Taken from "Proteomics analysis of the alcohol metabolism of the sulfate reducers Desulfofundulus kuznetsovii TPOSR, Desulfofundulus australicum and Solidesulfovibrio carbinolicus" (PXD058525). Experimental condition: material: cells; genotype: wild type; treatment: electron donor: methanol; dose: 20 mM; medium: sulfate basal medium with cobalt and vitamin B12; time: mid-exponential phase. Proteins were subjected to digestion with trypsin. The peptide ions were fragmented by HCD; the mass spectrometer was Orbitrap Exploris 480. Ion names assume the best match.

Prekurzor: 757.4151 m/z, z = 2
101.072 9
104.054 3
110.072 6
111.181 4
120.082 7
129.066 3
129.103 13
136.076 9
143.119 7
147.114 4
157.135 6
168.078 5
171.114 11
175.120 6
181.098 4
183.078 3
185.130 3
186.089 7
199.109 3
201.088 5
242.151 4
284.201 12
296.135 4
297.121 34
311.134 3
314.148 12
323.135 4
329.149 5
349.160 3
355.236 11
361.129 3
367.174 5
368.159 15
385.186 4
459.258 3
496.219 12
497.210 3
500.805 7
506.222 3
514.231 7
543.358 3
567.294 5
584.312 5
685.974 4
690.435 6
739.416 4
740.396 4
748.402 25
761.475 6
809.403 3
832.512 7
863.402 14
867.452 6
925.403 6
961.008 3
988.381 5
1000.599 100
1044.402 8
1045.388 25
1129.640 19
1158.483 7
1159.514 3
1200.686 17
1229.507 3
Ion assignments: y1+ at 175.120, y5+ at 543.358, y6+ at 690.435, y7+ at 761.475, y8+ at 832.512, y10+ at 1000.599, y10++ at 500.805, y11+ at 1129.640, y12+ at 1200.686, b2+ at 186.089, b3+ at 314.148, b4+ at 385.186, b5+ at 514.231, b2-H2O+ at 168.078, b3-H2O+ at 296.135, b3-NH3+ at 297.121, b4-H2O+ at 367.174, b4-NH3+ at 368.159, b5-H2O+ at 496.219, b5-NH3+ at 497.210, a1+ at 101.072, p-H2O++ at 748.402, internal LA-CO at 157.135, internal AE-H2O at 183.078, internal LA at 185.130, internal AE at 201.088, internal QAE at 329.149, Imm-F at 120.082
Leading candidate: QGQAEPAAAFLLAAR
Estimated confidence: 0.99
PTMs: none | Precursor mass error: +7.1 ppm | Cleavages seen: 9 of 14 | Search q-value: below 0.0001 | Protein match: maltose alpha-D-glucosyltransferase (treS, A0A4P6HHD8) | Order taken from the database: Q1-G2, P6-A7, L11-A14